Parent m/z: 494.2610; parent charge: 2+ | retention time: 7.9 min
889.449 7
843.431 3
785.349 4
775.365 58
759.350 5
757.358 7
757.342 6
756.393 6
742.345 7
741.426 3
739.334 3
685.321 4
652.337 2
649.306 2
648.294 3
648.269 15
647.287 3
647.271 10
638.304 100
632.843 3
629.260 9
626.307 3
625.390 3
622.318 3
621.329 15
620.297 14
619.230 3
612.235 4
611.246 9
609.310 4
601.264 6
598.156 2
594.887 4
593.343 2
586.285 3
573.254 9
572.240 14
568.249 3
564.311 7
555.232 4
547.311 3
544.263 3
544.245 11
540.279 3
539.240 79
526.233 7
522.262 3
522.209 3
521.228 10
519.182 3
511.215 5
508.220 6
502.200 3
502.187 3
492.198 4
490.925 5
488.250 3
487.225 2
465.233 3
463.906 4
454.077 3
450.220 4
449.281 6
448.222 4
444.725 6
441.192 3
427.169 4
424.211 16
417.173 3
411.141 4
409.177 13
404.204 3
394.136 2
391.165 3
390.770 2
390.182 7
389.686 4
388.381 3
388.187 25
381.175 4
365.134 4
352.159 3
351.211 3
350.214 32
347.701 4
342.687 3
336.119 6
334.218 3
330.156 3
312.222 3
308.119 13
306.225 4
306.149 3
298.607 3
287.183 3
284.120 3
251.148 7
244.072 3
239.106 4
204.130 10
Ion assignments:
204.130: y2
424.211: y4
539.240: y5
638.304: y6
775.365: y7
388.187: y7 2+
444.725: y8 2+
350.214: b3
449.281: b4
564.311: b5
621.329: b6
522.209: y5-NH3
251.148: internal-IH
352.159: internal-HVN(+0.98)
409.177: internal-HVN(+0.98)G
Possible identities:
#1 VIHVN(+0.98)GYGK 0.99
Mods: deamidation on N5 | Molecular formula: C45H70N12O13 | Calculated mass: 986.5185 Da | Matched intensity: 49% | Bonds covered: 7 of 8 | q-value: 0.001 | Observed mass: 986.507 Da

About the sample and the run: Sample details: organism: Macaca fascicularis; material: sperm. Digestion: trypsin. Run on timsTOF Pro.